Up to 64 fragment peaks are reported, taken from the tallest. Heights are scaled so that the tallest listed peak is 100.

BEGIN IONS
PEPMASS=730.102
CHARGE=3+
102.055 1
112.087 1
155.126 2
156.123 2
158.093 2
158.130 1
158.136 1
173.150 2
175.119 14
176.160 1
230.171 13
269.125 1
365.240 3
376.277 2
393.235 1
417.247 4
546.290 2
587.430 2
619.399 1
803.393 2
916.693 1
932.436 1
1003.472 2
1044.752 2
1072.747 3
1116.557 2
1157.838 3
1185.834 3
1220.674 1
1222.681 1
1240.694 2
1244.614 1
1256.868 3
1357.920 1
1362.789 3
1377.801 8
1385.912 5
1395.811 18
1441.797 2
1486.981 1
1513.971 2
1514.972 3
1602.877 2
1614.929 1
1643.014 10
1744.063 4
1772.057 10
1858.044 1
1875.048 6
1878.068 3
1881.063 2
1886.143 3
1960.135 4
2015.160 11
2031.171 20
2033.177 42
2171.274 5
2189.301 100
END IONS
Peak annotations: 175.12 = y1+, 417.25 = y3+, 546.29 = y4+, 803.39 = y6+, 932.44 = y7+, 1003.47 = y8+, 1116.56 = y9+, 1244.61 = y10+, 587.43 = b1+, 1072.75 = b3+, 1185.83 = b4+, 1256.87 = b5+, 1385.91 = b6+, 1513.97 = b7+, 1643.01 = b8+, 1772.06 = b9+, 158.09 = y1-NH3+, 916.69 = a2+, 1044.75 = a3+, 1157.84 = a4+, 1357.92 = a6+, 1744.06 = a9+, 102.06 = imm(E), 112.09 = imm(R-NH3), 230.17 = tag ion, 1514.97 = b7+ M+1
Sequences that fit:
* (tmt)-K(tmt)K(tmt)QLAEQEELER	99%
Chemical formula: C87[13C]12H169N22[15N]3O29; Calculated monoisotopic mass: 2187.2832 Da; Explained intensity: 28%; Stretches of unproven order: L10-E11

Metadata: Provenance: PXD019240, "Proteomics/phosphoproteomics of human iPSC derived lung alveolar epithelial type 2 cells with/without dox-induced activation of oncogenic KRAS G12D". Sample from Homo sapiens. Digested with trypsin. The instrument in this experiment was Q Exactive HF-X. The peak lists were processed by MaxQuant, which moves fragments of known charge to their 1+ m/z.